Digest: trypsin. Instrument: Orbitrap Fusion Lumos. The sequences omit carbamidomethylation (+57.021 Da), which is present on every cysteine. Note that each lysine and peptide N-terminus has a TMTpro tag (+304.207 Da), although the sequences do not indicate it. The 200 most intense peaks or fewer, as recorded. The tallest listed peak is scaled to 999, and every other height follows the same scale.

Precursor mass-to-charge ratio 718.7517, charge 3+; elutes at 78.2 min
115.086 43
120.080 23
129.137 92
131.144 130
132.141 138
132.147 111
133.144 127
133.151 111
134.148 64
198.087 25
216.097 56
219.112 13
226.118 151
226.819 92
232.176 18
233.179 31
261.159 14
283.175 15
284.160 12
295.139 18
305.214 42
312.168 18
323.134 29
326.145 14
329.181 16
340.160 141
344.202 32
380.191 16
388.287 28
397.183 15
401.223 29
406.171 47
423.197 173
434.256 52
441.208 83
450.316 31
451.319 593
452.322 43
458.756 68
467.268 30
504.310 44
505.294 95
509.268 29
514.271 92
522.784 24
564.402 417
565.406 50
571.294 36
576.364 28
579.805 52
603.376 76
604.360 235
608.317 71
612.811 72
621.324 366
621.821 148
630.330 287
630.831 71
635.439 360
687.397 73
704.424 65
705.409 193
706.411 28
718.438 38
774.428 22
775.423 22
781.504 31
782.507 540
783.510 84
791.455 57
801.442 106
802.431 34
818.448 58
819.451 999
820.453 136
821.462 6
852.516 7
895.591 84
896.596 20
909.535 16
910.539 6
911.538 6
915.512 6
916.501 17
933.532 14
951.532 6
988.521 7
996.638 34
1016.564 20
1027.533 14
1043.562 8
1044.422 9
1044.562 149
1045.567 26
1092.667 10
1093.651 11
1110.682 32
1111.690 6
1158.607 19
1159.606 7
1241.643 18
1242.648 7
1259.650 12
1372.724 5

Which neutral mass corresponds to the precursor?
First m/z − 1.00728, then × 3: 2153.233 Da.

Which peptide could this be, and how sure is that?
Q(+0.98)AVTNPQNTLFAIK
Confidence: almost certain, 99%
Lower-ranked matches: n/a

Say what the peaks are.
819.451 -> b5; 451.319 -> y1; 782.507 -> y4; 564.402 -> y2; 635.439 -> y3; 604.360 -> b3; 705.409 -> b4; 226.118 -> int. PQ; 1044.562 -> b7; 340.160 -> int. NPQ; 132.141 -> reporter; 820.453 -> b5 M+1; 131.144 -> reporter; 133.144 -> reporter; 132.147 -> reporter; 133.151 -> reporter; 801.442 -> b5-H2O; 505.294 -> b2; 129.137 -> reporter; 783.510 -> y4 M+1; 895.591 -> y5; 441.208 -> int. TNPQ; 687.397 -> b4-H2O; 134.148 -> reporter; 791.455 -> a5; 216.097 -> int. TN; 434.256 -> b1; 565.406 -> y2 M+1; 452.322 -> y1 M+1; 305.214 -> whole tag; 802.431 -> b5-NH3; 996.638 -> y6; 1110.682 -> y7; 576.364 -> a3; 706.411 -> b4 M+1; 1045.567 -> b7 M+1; 198.087 -> int. TN-H2O; 120.080 -> imm(F); 1016.564 -> a7; 896.596 -> y5 M+1; 1158.607 -> b8; 1241.643 -> b9-H2O; 916.501 -> b6; 329.181 -> int. NTL; 1027.533 -> b7-NH3; 261.159 -> int. LF; 219.112 -> int. FA; 1259.650 -> b9; 1093.651 -> y7-NH3; 1092.667 -> y7-H2O; 1242.648 -> b9-H2O M+1; 1159.606 -> b8 M+1; 1111.690 -> y7 M+1; 821.462 -> b5 M+2; 1372.724 -> b10

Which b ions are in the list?
b1, b2, b3, b4, b5, b6, b7, b8, b9 and b10.